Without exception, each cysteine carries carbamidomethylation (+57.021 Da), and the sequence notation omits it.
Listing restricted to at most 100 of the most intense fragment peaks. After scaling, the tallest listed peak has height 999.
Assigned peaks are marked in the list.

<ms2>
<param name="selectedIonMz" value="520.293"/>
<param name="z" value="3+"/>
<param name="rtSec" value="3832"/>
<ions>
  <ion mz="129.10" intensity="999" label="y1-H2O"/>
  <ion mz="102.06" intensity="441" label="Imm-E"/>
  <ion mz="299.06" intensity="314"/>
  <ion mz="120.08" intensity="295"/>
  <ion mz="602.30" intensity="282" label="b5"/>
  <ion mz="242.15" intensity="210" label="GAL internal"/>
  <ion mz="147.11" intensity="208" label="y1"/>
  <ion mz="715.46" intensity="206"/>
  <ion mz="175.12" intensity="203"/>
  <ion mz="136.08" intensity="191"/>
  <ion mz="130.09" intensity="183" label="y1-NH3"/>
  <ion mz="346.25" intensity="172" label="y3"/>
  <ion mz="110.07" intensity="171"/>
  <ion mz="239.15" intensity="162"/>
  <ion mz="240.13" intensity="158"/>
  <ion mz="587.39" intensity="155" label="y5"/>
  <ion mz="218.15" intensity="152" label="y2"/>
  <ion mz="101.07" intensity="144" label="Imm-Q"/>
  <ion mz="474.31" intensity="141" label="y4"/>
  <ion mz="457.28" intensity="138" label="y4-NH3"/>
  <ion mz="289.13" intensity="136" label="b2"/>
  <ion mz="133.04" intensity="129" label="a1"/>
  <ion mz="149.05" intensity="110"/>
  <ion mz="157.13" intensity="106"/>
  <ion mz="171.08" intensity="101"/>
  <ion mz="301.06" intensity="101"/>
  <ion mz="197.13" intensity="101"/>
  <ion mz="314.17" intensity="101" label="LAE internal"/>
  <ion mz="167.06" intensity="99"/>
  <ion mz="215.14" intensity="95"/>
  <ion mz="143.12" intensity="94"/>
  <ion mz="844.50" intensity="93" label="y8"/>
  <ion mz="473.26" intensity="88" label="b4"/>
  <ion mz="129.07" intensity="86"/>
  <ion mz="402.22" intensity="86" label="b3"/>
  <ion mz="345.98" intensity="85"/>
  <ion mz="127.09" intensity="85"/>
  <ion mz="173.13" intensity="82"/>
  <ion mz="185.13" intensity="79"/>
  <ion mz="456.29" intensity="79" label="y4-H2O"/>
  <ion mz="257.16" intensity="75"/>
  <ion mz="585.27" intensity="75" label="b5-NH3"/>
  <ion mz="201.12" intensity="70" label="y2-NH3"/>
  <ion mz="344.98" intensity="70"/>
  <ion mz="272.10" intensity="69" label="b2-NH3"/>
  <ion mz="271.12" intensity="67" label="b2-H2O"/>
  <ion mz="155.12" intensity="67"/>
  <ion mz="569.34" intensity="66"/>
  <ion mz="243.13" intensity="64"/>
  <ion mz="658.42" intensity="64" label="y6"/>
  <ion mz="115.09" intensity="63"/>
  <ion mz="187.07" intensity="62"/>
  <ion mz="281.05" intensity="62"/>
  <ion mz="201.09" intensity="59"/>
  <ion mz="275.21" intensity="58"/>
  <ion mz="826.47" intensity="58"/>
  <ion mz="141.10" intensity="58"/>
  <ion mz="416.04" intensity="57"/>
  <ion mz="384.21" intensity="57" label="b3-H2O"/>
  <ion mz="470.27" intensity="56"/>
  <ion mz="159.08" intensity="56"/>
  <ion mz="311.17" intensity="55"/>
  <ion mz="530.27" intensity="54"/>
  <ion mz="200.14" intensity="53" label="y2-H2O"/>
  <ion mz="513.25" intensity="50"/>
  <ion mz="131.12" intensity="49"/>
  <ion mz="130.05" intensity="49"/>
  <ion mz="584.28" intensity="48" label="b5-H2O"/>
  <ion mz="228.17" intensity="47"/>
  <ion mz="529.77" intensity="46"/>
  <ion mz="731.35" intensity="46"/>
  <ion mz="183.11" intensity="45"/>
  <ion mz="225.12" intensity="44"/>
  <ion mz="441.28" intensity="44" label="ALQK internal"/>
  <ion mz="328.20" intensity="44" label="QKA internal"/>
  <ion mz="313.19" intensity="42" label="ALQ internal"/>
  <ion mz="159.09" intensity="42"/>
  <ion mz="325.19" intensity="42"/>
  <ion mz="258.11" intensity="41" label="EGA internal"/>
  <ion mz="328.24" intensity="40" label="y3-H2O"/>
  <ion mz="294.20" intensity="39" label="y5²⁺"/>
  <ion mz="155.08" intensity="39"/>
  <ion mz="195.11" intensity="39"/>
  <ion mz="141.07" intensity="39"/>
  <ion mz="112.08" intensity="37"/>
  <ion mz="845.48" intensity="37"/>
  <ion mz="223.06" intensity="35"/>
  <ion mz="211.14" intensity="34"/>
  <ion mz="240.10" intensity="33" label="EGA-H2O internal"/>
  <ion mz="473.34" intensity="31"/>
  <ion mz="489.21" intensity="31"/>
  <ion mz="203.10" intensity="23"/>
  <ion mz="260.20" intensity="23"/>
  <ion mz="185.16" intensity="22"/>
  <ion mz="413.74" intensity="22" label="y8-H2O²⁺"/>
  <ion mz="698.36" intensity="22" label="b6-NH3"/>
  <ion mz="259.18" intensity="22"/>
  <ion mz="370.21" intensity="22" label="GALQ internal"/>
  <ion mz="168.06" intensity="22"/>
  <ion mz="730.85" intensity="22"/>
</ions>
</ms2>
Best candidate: CKLAELEGALQKAK
Probability correct: 99%
Mods: only the fixed ones
Chemical formula: C67H119N19O21S
Share of listed intensity explained: 50%
Bonds covered: 11 of 13
Precursor neutral mass: 1557.857 Da

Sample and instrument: The sample material stems from Homo sapiens. Sample conditions: material: peripheral blood mononuclear cells; treatment: inflammatory stimulation; extract: nuclear proteins; method: Q Exactive LC-MS/MS. The proteins had been digested by trypsin. Fragmentation by HCD.